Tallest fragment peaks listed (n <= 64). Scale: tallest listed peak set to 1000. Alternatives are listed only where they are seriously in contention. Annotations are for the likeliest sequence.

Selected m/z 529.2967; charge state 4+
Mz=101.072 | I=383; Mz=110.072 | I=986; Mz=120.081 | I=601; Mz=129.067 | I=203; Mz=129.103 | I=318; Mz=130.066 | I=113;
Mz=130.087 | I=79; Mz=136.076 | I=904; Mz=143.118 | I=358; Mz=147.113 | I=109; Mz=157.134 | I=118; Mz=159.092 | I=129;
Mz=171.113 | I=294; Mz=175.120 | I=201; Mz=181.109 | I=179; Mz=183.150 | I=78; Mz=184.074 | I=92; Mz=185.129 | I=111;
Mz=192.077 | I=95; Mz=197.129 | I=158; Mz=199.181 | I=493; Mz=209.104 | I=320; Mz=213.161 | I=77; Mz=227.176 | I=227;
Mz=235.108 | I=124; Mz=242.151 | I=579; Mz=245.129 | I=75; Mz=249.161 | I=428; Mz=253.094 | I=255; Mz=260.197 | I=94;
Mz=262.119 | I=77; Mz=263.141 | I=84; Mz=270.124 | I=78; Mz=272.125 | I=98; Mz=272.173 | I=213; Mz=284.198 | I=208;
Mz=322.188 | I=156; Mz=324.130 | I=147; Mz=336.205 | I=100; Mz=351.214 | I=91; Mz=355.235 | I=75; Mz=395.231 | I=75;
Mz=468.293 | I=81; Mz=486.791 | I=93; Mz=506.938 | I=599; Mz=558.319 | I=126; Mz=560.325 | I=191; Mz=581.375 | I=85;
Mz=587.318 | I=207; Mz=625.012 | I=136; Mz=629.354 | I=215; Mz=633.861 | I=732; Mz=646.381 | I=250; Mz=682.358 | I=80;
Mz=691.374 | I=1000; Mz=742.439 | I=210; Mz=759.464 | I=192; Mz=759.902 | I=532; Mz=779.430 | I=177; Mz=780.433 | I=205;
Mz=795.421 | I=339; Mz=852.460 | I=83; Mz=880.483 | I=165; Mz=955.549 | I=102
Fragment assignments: 691.37 [y11++], 110.07 [H immonium], 633.86 [y10++], 120.08 [F immonium], 506.94 [y12+++], 242.15 [b3+], 759.90 [y12++], 199.18 [internal IL-CO], 101.07 [a2+], 143.12 [internal LG-CO], 795.42 [y13++], 209.10 [internal AH], 171.11 [internal LG], 253.09 [internal HD], 646.38 [y5+], 227.18 [internal IL], 629.35 [y5-NH3+], 272.17 [y2+], 742.44 [y6-NH3+], 284.20 [internal ILG], 587.32 [y15+++], 129.07 [b2+], 175.12 [y1+], 759.46 [y6+], 560.33 [y9++], 181.11 [internal AH-CO], 880.48 [y15++], 322.19 [internal LAH], 324.13 [internal AHD], 625.01 [y16+++], 558.32 [y4-NH3+], 157.13 [internal AI-CO], 185.13 [internal AI], 955.55 [y8-NH3+], 486.79 [y8++], 262.12 [internal FN], 213.16 [internal VL], 355.24 [b4+]
Call: GAILGLAHDFFNVLAFRPR
Match probability: 99%
Mods: none; Theoretical neutral mass: 2113.1585 Da; Precursor mass error: -0.4 ppm; Backbone bonds with an ion: 13 of 18; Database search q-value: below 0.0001; From protein: Phytoene desaturase (al-1, P21334); Protein's organism: Neurospora crassa; Measured neutral mass: 2113.158 Da

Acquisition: Sampled organism(s): Neurospora crassa. Sample conditions: strain: FGSC 2489; genotype: wild type; medium: Vogel's salts, pre-grown on 2% sucrose; treatment: cellobiose; dose: 0.5%; time: 2 minute. Proteins were subjected to digestion with trypsin. These spectra were measured on Q Exactive.